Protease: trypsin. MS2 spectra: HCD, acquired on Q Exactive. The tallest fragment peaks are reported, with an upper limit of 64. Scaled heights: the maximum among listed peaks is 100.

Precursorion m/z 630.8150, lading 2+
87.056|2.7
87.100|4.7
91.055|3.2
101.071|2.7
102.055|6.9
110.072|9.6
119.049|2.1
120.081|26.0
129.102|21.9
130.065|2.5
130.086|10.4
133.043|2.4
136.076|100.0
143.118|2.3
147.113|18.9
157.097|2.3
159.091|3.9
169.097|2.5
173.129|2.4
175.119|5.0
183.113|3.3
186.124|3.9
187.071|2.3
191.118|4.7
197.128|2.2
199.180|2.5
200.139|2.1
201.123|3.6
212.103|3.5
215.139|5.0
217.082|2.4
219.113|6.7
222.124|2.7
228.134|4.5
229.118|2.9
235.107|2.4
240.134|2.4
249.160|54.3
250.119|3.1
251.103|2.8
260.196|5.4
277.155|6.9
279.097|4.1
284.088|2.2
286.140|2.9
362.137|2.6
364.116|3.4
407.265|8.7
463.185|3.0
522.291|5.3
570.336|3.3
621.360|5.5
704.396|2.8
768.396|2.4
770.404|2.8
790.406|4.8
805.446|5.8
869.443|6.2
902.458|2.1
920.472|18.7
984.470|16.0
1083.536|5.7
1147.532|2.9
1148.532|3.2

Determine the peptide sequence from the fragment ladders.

The precursor at m/z 630.8150, charge 2+, has a neutral mass of 1259.615 Da.

From the C-terminus, the y series, with water plus one proton (19.018) as its origin:
y1 147.113: +128.095 = K
y2 260.196: +113.083 = L/I
y3 407.265: +147.069 = F
y4 522.291: +115.026 = D
y5 621.360: +99.069 = V
y6 768.396: +147.036 = M(+15.99)
y7 869.443: +101.047 = T
y8 984.470: +115.027 = D
y9 1147.532: +163.062 = Y
Gap from the last y ion to MH+: 113.09 = L/I

The match is the peptide LYDTM[+15.9949]VDFLK. Its calculated mass is 1259.611 Da. These steps cannot tell L from I.

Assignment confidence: 0.99
Marked peaks:
147.11  y1
260.20  y2
407.27  y3
522.29  y4
621.36  y5
768.40  y6
869.44  y7
984.47  y8
1147.53  y9
277.16  b2
129.10  y1-H2O
130.09  y1-NH3
704.40  y6-CH4SO
805.45  y7-CH4SO
920.47  y8-CH4SO
1083.54  y9-CH4SO
249.16  a2
217.08  internal-DT
251.10  internal-YD-CO
279.10  internal-YD
362.14  internal-M[+15.9949]VD
364.12  internal-DTM[+15.9949]
463.19  internal-DTM[+15.9949]V
120.08  imm F
136.08  imm Y
1148.53  y9 13C